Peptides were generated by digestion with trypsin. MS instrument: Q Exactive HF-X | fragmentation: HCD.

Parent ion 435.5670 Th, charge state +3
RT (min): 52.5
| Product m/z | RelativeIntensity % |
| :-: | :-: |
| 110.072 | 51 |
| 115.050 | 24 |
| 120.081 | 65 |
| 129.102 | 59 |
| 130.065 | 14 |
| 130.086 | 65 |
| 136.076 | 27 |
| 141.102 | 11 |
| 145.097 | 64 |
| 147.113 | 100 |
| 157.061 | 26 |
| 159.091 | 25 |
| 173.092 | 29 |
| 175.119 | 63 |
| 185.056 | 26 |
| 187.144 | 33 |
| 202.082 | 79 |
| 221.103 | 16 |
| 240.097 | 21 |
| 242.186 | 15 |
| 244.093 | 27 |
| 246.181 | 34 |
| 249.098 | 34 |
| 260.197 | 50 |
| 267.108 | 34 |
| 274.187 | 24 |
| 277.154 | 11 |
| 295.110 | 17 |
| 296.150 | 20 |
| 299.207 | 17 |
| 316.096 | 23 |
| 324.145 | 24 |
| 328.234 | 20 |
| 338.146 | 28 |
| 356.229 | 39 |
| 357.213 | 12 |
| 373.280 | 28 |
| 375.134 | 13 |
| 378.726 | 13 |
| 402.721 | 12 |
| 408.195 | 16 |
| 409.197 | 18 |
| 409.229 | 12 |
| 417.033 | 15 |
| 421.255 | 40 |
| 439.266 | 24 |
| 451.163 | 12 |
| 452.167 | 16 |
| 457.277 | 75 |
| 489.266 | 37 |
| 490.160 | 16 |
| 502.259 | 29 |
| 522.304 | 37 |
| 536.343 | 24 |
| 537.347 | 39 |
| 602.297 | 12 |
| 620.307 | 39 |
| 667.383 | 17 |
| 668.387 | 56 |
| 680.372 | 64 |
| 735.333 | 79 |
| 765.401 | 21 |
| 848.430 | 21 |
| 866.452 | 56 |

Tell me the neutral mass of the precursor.
A neutral mass of 1303.679 Da follows from (m/z − 1.00728) × 3.

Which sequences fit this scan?
1. NKLTIDMNEVK (prob. 99%)

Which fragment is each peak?
y1-H2O+ (129.102), y1-NH3+ (130.086), y1+ (147.113), y2+ (246.181), a3+ (328.234), b3+ (356.229), y3-H2O+ (357.213), int MNE (375.134), b4-H2O+ (439.266), b4+ (457.277), y4+ (489.266), int DMNE (490.160), y5-H2O+ (602.297), y5+ (620.307), b6-H2O+ (667.383), y6+ (735.333)

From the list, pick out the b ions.
b3 and b4.

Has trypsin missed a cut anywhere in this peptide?
1, located after K2.

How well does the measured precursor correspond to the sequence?
Since the calculated m/z is 435.5675, the error works out to -1.1 ppm.